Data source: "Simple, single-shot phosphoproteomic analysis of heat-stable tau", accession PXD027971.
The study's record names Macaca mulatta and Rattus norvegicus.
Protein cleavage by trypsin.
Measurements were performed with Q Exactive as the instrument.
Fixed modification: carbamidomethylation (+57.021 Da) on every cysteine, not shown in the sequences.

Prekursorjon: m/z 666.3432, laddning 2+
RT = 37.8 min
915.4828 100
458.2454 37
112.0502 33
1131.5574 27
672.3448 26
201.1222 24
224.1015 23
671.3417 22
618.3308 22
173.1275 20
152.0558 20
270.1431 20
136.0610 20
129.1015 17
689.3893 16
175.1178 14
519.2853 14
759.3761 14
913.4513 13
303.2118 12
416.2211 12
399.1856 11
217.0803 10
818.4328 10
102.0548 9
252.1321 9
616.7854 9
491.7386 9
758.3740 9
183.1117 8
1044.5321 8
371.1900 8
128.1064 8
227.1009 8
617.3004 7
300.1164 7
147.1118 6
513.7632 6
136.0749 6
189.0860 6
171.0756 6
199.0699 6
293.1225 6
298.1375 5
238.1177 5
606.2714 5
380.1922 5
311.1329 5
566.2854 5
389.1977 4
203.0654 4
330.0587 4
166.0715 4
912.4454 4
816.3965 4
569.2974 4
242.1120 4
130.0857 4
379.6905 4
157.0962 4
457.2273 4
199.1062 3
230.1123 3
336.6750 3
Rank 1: VTSEPEAVSEKR
Reliability: 99%
Molecular formula: C55H94N16O22; Protein: Microtubule-associated protein 2 (Map2, P15146); Neutral mass: 1330.672 Da
Assignments:
915.4828 100 = y8
458.2454 37 = y8++
112.0502 33 = unknown
1131.5574 27 = y10
672.3448 26 = unknown
201.1222 24 = b2
224.1015 23 = unknown
671.3417 22 = unknown
618.3308 22 = unknown
173.1275 20 = a2
152.0558 20 = unknown
270.1431 20 = b3-H2O
136.0610 20 = unknown
129.1015 17 = unknown
689.3893 16 = y6
175.1178 14 = y1
519.2853 14 = y4
759.3761 14 = unknown
913.4513 13 = unknown
303.2118 12 = y2
416.2211 12 = unknown
399.1856 11 = b4-H2O
217.0803 10 = internal SE
818.4328 10 = y7
102.0548 9 = immonium E
252.1321 9 = unknown
616.7854 9 = unknown
491.7386 9 = unknown
758.3740 9 = unknown
183.1117 8 = b2-H2O
1044.5321 8 = y9
371.1900 8 = unknown
128.1064 8 = unknown
227.1009 8 = internal EP
617.3004 7 = unknown
300.1164 7 = unknown
147.1118 6 = unknown
513.7632 6 = y9-H2O++
136.0749 6 = unknown
189.0860 6 = internal TS
171.0756 6 = internal TS-H2O
199.0699 6 = internal SE-H2O
293.1225 6 = unknown
298.1375 5 = internal PEA
238.1177 5 = unknown
606.2714 5 = unknown
380.1922 5 = unknown
311.1329 5 = unknown
566.2854 5 = y10++
389.1977 4 = unknown
203.0654 4 = unknown
330.0587 4 = unknown
166.0715 4 = unknown
912.4454 4 = unknown
816.3965 4 = unknown
569.2974 4 = unknown
242.1120 4 = unknown
130.0857 4 = unknown
379.6905 4 = unknown
157.0962 4 = unknown
457.2273 4 = unknown
199.1062 3 = internal EP-CO
230.1123 3 = unknown
336.6750 3 = unknown